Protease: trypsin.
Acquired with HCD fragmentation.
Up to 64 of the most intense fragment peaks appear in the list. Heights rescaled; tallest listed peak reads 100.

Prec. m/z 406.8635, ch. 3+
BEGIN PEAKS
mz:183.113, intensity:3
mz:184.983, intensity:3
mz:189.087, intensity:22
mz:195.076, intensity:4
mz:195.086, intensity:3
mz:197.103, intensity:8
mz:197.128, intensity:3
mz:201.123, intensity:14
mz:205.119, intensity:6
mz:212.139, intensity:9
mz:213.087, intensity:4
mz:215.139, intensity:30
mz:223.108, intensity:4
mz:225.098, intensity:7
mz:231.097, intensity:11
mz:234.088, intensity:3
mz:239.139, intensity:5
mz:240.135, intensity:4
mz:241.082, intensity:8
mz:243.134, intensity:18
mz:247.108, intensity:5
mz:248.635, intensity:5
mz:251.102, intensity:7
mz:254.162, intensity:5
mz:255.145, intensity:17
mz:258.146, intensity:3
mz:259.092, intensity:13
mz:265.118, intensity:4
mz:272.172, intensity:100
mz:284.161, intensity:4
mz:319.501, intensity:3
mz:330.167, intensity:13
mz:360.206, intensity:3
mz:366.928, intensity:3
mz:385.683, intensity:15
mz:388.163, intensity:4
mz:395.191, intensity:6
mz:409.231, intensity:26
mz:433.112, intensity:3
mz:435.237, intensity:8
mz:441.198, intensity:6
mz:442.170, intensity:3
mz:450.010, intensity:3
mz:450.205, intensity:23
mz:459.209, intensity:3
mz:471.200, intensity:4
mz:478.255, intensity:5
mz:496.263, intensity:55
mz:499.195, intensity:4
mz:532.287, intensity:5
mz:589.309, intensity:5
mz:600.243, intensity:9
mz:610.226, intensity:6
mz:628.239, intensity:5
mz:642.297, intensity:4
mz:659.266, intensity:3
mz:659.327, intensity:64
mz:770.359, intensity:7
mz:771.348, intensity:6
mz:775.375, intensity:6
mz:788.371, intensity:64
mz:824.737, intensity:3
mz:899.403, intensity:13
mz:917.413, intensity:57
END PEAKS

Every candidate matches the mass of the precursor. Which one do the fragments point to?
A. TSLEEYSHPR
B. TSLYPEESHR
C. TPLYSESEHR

TSLEEYSHPR (A).

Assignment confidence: 0.99
Assigned peaks:
ion	m/z
y2+	272.172
y3+	409.231
y3++	205.119
y4+	496.263
y4++	248.635
y5+	659.327
y5++	330.167
y6+	788.371
y7+	917.413
y7++	459.209
b2+	189.087
y2-H2O+	254.162
y2-NH3+	255.145
y4-H2O+	478.255
y5-NH3+	642.297
y6-H2O+	770.359
y6-NH3+	771.348
y6-H2O++	385.683
y7-H2O+	899.403
y7-H2O++	450.205
b3-H2O+	284.161
internal SL-H2O	183.113
internal SH-CO	197.103
internal SL	201.123
internal LE-CO	215.139
internal YS-CO	223.108
internal SH	225.098
internal EE-CO	231.097
internal EE-H2O	241.082
internal LE	243.134
internal YS	251.102
internal EE	259.092
internal YSH	388.163